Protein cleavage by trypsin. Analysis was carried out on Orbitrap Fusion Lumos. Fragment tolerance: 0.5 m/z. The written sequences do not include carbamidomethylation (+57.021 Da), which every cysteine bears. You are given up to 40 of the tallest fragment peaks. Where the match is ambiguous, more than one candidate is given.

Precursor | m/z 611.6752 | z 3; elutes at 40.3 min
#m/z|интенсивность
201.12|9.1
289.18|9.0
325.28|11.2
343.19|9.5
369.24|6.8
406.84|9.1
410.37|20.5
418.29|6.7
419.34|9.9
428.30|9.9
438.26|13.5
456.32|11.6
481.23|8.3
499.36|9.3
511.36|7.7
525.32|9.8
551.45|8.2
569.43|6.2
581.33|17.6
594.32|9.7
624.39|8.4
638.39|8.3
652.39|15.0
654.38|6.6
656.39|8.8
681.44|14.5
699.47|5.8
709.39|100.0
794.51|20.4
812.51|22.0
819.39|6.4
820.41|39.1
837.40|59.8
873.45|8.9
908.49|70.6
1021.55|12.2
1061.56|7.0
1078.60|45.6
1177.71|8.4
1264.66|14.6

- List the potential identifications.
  {"ISIAALSVGLAQGAYEAAK": 0.99}

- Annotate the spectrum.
  201.12 (b2), 289.18 (y3), 406.84 (b9^2+), 418.29 (y4), 419.34 (y8^2+), 428.30 (a5), 438.26 (b5-18), 456.32 (b5), 511.36 (y10^2+), 551.45 (b6-18), 569.43 (b6), 581.33 (y5), 638.39 (b7-18), 652.39 (y6), 656.39 (b7), 699.47 (b15-18^2+), 709.39 (y7), 794.51 (b9-18), 812.51 (b9), 819.39 (y8-18), 820.41 (y8-17), 837.40 (y8), 908.49 (y9), 1021.55 (y10), 1061.56 (y11-17), 1078.60 (y11), 1177.71 (y12), 1264.66 (y13)